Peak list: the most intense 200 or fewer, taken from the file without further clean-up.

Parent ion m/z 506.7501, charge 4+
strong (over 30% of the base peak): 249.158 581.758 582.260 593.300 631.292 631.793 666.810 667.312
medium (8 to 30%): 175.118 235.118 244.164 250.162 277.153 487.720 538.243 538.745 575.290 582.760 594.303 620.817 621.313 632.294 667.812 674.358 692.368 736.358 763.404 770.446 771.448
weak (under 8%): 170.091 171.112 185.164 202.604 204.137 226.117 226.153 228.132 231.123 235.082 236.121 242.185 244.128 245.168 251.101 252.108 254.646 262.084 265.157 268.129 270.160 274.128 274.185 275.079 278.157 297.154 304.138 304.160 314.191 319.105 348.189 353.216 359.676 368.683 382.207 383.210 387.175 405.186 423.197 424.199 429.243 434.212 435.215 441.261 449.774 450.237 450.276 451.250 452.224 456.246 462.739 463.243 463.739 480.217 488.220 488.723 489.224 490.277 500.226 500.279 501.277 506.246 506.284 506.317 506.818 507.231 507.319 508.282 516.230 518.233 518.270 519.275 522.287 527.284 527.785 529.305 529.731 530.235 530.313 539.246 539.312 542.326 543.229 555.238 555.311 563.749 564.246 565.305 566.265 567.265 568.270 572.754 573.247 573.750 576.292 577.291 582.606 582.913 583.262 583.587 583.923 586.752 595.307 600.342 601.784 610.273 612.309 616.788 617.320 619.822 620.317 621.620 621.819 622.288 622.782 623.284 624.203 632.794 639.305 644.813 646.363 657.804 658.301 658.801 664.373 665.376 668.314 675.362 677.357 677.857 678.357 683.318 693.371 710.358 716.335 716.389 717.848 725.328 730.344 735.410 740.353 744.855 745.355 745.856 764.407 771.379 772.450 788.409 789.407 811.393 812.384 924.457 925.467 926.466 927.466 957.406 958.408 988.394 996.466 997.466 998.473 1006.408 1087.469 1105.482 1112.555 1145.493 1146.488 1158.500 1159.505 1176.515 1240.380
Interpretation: HPSTIGVAVSTGC(+57.02)W(+31.99)AHRR
Est. probability: 0.90
Calculated monoisotopic mass: 2022.9806 Da
Error: -4.6 ppm
Intensity explained: 61%
Backbone bonds with an ion: 11 of 17
Neutral mass: 2022.971 Da
Assignments: 175.12 (y1), 539.31 (y4), 270.16 (y4++), 487.72 (y7++), 538.24 (y8++), 581.76 (y9++), 631.29 (y10++), 666.81 (y11++), 744.86 (y13++), 235.12 (b2), 423.20 (b4), 593.30 (b6), 297.15 (b6++), 692.37 (b7), 763.40 (b8), 382.21 (b8++), 314.19 (y2-NH3), 451.25 (y3-NH3), 522.29 (y4-NH3), 740.35 (y5-NH3), 957.41 (y7-NH3), 529.73 (y8-NH3++), 1145.49 (y9-NH3), 572.75 (y9-H2O++), 573.25 (y9-NH3++), 622.29 (y10-H2O++), 622.78 (y10-NH3++), 657.80 (y11-H2O++), 658.30 (y11-NH3++), 304.14 (b3-H2O), 405.19 (b4-H2O), 518.27 (b5-H2O), 575.29 (b6-H2O), 674.36 (b7-H2O), 565.31 (a6), 664.37 (a7), 735.41 (a8), 171.11 (internal IG), 228.13 (internal GVA), 319.11 (internal TGC(+57.02)), 456.25 (internal PSTIG), 555.31 (internal PSTIGV), 236.12 (b2 M+1), 424.20 (b4 M+1), 488.22 (y7++ M+1), 488.72 (y7++ M+2), 489.22 (y7++ M+3), 519.28 (b5-H2O M+1), 530.24 (y8-NH3++ M+1), 538.75 (y8++ M+1), 539.25 (y8++ M+2), 573.75 (y9-NH3++ M+1), 576.29 (b6-H2O M+1), 577.29 (b6-H2O M+2), 582.26 (y9++ M+1), 582.76 (y9++ M+2), 583.26 (y9++ M+3), 594.30 (b6 M+1), 595.31 (b6 M+2), 623.28 (y10-NH3++ M+1), 631.79 (y10++ M+1), 632.29 (y10++ M+2), 632.79 (y10++ M+3), 658.80 (y11-NH3++ M+1), 665.38 (a7 M+1), 667.31 (y11++ M+1), 667.81 (y11++ M+2), 668.31 (y11++ M+3), 675.36 (b7-H2O M+1), 693.37 (b7 M+1), 745.36 (y13++ M+1), 745.86 (y13++ M+2), 764.41 (b8 M+1), 958.41 (y7-NH3 M+1), 1146.49 (y9-NH3 M+1)

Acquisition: The digest was prepared with trypsin. Instrument and fragmentation method: Orbitrap Fusion Lumos, HCD.